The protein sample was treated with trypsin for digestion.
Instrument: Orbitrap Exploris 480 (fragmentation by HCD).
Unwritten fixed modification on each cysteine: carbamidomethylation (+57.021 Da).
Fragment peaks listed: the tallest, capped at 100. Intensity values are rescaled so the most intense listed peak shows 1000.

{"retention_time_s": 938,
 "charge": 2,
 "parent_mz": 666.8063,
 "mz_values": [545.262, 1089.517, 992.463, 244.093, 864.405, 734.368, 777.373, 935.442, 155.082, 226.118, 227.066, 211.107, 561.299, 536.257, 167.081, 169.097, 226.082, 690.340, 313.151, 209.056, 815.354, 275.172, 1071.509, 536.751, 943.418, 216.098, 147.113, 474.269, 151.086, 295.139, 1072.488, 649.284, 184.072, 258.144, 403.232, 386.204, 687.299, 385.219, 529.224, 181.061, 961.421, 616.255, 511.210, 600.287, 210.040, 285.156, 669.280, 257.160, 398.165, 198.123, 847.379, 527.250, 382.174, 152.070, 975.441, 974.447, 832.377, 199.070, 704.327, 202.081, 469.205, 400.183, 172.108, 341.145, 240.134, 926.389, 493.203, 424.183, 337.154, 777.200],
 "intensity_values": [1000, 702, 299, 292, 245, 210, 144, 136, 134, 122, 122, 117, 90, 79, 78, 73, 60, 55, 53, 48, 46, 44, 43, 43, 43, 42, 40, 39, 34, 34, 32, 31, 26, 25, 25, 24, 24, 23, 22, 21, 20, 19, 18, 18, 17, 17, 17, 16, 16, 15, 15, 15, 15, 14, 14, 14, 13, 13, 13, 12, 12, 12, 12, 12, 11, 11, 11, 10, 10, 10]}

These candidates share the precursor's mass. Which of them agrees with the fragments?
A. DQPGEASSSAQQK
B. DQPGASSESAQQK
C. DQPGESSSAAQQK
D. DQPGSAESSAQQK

B, sequence DQPGASSESAQQK. How many b and y ions match? 12 for A, 16 for B, 11 for C and 13 for D.

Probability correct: 0.99
Fragment ions: y1 (147.113) | PG internal (155.082) | QP-CO internal (198.123) | a2 (216.098) | b2-H2O (226.082) | QP internal (226.118) | b2-NH3 (227.066) | b2 (244.093) | y2-H2O (257.160) | y2-NH3 (258.144) | y2 (275.172) | a3 (313.151) | b3 (341.145) | y3-H2O (385.219) | y3-NH3 (386.204) | b4 (398.165) | PGASS internal (400.183) | y3 (403.232) | b5 (469.205) | y4 (474.269) | PGASSE internal (529.224) | y11-H2O(2+) (536.257) | y11-NH3(2+) (536.751) | y11(2+) (545.262) | y5 (561.299) | y12-H2O(2+) (600.287) | y6 (690.340) | y7 (777.373) | y8-NH3 (847.379) | y8 (864.405) | y9 (935.442) | y10-H2O (974.447) | y10-NH3 (975.441) | y10 (992.463) | y11-H2O (1071.509) | y11-NH3 (1072.488) | y11 (1089.517)